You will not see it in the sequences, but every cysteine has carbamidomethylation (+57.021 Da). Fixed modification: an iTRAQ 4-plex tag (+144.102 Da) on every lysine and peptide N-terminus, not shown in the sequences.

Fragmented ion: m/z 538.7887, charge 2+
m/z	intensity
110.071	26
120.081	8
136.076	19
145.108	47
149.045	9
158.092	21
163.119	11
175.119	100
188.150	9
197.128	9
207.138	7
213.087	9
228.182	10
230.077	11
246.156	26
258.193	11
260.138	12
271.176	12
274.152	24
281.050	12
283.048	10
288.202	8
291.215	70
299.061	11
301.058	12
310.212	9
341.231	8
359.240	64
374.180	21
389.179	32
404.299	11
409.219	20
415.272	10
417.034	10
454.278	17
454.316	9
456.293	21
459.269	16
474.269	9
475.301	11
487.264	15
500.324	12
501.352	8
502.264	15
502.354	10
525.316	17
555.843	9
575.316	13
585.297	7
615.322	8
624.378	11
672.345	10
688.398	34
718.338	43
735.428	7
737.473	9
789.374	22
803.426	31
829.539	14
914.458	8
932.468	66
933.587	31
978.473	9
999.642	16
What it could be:
1. EDLTDAIR (prob. 99%)
Mods: only the fixed ones
Matched intensity: 43%
Bond coverage: 7 of 7
Source protein: Endosome/lysosome-associated apoptosis and autophagy regulator family member 2 (Elapor2, Q3UZV7)
Organism: Mus musculus
Residues whose order the peaks leave open: none
Fragment annotation: 145.108 cleaved tag; 158.092 y1-NH3; 175.119 y1; 246.156 a1; 271.176 y2-NH3; 274.152 b1; 288.202 y2; 341.231 y3-H2O; 359.240 y3; 389.179 b2; 474.269 y4; 502.264 b3; 575.316 y5; 585.297 b4-H2O; 688.398 y6; 718.338 b5; 789.374 b6; 803.426 y7

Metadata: Biological source: Mus musculus. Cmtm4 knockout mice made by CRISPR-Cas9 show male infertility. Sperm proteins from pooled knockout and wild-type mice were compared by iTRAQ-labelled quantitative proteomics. Recorded for this sample: material: sperm; itraq mix: Cmtm4 knockout and wild type. Digestion enzyme: trypsin. Instrument: Q Exactive.